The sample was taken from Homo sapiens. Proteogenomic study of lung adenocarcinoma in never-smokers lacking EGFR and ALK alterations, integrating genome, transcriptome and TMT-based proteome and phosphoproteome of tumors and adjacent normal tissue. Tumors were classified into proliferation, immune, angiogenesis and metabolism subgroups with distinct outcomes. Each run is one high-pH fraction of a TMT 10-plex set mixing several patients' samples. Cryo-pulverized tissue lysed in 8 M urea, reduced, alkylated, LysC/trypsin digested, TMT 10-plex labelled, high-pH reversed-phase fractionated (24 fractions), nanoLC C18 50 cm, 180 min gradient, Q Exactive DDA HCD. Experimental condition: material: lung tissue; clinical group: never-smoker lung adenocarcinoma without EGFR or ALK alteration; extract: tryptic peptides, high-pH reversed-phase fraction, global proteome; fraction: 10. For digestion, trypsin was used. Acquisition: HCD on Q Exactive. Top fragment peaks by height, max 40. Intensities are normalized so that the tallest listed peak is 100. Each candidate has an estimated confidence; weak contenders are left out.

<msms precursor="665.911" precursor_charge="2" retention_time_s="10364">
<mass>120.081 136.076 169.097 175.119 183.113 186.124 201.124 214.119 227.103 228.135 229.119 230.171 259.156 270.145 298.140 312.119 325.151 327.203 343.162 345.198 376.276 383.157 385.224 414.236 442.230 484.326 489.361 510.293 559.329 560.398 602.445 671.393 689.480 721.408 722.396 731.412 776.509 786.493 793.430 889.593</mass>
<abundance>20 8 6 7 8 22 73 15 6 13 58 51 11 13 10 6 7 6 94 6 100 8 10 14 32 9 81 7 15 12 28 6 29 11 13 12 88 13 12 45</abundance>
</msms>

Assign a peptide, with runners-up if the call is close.
- DLNVISSLLK[+229.1629]: secure

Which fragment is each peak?
m/z 376.276: y1
m/z 343.162: b3
m/z 776.509: y5
m/z 489.361: y2
m/z 201.124: a2
m/z 229.119: b2
m/z 230.171: intact tag
m/z 889.593: y6
m/z 442.230: b4
m/z 689.480: y4
m/z 602.445: y3
m/z 186.124: internal NV-CO
m/z 214.119: internal NV
m/z 414.236: a4
m/z 228.135: internal LN
m/z 325.151: b3-H2O
m/z 327.203: internal LNV